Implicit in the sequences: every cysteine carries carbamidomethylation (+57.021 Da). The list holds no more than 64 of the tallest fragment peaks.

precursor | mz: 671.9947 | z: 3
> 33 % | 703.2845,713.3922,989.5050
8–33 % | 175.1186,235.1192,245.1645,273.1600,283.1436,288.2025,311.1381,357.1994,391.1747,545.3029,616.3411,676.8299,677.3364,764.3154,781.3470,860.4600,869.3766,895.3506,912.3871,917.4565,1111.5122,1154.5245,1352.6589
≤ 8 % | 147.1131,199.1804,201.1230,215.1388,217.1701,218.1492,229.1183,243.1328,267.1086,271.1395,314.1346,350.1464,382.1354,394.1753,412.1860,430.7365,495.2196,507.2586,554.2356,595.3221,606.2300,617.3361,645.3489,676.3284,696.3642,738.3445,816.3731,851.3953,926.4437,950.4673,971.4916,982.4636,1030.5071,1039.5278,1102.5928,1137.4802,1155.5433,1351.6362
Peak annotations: 175.12 [y1 +R], 288.20 [y2 +L], 545.30 [y4 +QE], 616.34 [y5 +A], 713.39 [y6 +P], 357.20 [y6 2+], 860.46 [y7 +F], 430.74 [y7 2+], 989.51 [y8 +E], 1102.59 [y9 +L], 267.11 [b2 +HE], 382.14 [b3 +D], 495.22 [b4 +L], 781.35 [b6 +K(carb)D], 391.17 [b6 2+], 912.39 [b7 +M], 1154.52 [b9 +LE], 696.36 [y6-NH3], 971.49 [y8-H2O], 764.32 [b6-NH3], 1137.48 [b9-NH3], 201.12 [DL-CO internal], 215.14 [LE-CO internal], 229.12 [DL internal], 243.13 [LE internal]
Suggested sequence: HEDLK(carb)DMLEFPAQELR
Probability: 55%
Competing matches: (carb)-HEDLKDMLEFPAQELR (45%)
From protein: Transcription elongation factor SPT5 (SUPT5H, O00267) | Protein positions: 454-469 | Species: Homo sapiens

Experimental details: The material is from Homo sapiens. Experimental condition: strain: LoVo. The protease here was trypsin. Fragmentation technique: HCD.